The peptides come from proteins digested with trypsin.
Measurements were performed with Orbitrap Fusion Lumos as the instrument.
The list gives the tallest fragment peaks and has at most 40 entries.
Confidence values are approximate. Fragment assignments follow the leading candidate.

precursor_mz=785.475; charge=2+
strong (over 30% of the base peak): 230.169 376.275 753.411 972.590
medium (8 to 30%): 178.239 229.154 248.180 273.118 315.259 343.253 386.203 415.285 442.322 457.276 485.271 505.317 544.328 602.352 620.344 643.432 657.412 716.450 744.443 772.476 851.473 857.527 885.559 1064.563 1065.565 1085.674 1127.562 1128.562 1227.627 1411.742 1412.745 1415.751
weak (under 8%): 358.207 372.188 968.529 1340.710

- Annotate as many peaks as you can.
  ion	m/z
y2+ +PL	229.154
y4+ +GK[+229.1629]	643.432
y5+ +E	772.476
y6+ +L	885.559
y7+ +S	972.590
y8+ +I	1085.674
b5+	386.203
b6+ +V	485.271
a5+	358.207
a6+	457.276
tag ion	230.169

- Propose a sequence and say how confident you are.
  LGGSAVISLEGK[+229.1629]PL, probability 0.99

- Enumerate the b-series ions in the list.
  b5 and b6.

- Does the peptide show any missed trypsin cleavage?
  None present.

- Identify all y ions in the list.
  y2, y4, y5, y6, y7 and y8.